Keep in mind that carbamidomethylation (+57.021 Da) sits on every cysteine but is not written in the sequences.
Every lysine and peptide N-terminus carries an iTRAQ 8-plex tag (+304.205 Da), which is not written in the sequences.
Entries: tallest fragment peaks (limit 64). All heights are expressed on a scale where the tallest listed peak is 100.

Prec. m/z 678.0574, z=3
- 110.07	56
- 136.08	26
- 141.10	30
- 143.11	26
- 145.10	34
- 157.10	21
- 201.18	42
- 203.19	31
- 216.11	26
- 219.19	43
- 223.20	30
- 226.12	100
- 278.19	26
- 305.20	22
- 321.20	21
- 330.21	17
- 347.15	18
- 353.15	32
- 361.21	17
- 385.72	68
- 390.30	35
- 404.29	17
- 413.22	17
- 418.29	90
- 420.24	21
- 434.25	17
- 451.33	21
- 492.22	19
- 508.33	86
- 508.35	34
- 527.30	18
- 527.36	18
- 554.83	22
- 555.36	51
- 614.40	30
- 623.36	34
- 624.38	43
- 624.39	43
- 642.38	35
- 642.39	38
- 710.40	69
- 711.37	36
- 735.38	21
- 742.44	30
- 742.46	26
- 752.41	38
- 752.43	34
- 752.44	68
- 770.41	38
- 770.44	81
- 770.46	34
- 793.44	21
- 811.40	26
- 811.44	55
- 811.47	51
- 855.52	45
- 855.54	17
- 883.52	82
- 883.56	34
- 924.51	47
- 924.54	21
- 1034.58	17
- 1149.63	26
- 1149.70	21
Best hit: IHSQIPQITSDGK
Confidence: very strong
Chemical formula: C75[13C]14H150N24[15N]2O27 | Calculated mass: 2031.1574 Da | Precursor error: -3.5 ppm | Matched intensity: 43% | Protein match: ATP-dependent RNA helicase (DDX1, A0ABI7X6H9) | Position in protein: 387-399 | Taxon: Felis catus | Precursor neutral mass: 2031.150 Da
Peak annotations: 110.07 = immonium H, 278.19 = b2++, 353.15 = int. HSQ, 385.72 = b4++, 390.30 = a1+, 418.29 = b1+, 527.36 = a2+, 554.83 = b7++, 555.36 = b2+, 614.40 = a3+, 623.36 = y3+, 624.38 = b3-H2O+, 642.39 = b3+, 710.40 = y4+, 752.43 = b4-H2O+, 770.44 = b4+, 793.44 = y5-H2O+, 811.44 = y5+, 855.52 = a5+, 883.52 = b5+, 924.54 = y6+, 1034.58 = y7-H2O+, 1149.63 = y8+

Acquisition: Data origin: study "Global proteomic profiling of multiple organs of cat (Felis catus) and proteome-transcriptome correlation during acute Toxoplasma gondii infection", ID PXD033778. Species sampled: Felis catus. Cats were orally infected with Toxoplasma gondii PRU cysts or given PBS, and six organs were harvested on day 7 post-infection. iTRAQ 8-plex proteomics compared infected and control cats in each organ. Sample details: time: 7 days post-infection. The proteins underwent trypsin digestion. What were the spectra measured on? TripleTOF 5600.